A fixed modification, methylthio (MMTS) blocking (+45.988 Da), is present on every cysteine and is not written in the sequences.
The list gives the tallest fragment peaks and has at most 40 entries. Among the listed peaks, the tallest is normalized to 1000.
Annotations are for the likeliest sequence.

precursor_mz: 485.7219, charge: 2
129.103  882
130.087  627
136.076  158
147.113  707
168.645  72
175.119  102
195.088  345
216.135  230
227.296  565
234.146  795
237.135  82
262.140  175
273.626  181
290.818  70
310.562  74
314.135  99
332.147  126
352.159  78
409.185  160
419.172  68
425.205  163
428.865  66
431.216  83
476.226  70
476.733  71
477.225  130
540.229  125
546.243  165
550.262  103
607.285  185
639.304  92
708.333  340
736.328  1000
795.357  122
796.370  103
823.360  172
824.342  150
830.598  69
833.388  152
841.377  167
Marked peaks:
147.11  y1
262.14  y2
425.21  y3
540.23  y4
639.30  y5
833.39  y7
195.09  b2
332.15  b3
431.22  b4
546.24  b5
273.63  b5²⁺
824.34  b7
129.10  y1-H2O
130.09  y1-NH3
314.14  b3-H2O
409.19  internal-GHVD
136.08  immonium Y
Interpretation: HGHVDYDK
Probability correct: 99%
Alternatives: none
Mods: none
Molecular formula: C42H59N13O14
Calculated monoisotopic mass: 969.4304 Da
Mass error: -1.2 ppm
Explained intensity: 48%
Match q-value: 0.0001
Measured neutral mass: 969.429 Da
Order not fixed by the main ion series: none

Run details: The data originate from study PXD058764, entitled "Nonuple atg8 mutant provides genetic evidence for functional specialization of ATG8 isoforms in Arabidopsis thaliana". Source species: Arabidopsis thaliana. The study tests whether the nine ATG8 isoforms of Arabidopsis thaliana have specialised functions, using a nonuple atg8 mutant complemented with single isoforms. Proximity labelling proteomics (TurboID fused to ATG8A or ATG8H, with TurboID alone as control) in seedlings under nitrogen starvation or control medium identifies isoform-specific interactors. Sample conditions: strain: Col-0; material: seedlings, 7-day-old; extract: streptavidin pull-down of biotinylated proteins, on-bead trypsin digest. Protease for the digest: trypsin. Peptides were fragmented with HCD and the spectra were recorded on Orbitrap Exploris 480.